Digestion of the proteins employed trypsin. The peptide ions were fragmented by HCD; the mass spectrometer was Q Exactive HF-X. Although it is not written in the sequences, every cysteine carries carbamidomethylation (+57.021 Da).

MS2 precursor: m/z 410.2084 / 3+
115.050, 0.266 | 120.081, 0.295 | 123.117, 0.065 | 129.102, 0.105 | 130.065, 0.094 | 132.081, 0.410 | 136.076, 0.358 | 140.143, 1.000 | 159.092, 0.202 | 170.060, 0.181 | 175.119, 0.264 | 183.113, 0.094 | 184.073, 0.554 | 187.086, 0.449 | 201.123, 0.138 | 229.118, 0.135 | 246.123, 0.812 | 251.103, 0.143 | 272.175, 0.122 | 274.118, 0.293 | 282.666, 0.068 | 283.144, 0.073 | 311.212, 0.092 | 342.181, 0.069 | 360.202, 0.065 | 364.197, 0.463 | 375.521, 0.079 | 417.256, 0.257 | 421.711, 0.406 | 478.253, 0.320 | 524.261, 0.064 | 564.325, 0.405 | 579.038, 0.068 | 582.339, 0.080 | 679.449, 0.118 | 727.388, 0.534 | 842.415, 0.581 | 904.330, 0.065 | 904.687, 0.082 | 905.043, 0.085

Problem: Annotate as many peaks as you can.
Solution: y1 +R 175.119, y3 +NK 417.256, y4 +F 564.325, y4²⁺ 282.666, y5 +Y 727.388, y5²⁺ 364.197, y6 +D 842.415, y6²⁺ 421.711, y7²⁺ +I 478.253, b2 +SW 274.118, a2 246.123, internal-ID-CO 201.123, internal-ID 229.118, imm F 120.081, imm Y 136.076, imm W 159.092

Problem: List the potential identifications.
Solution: SWIDYFNKR
Reliability: almost certain

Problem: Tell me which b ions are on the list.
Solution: b2.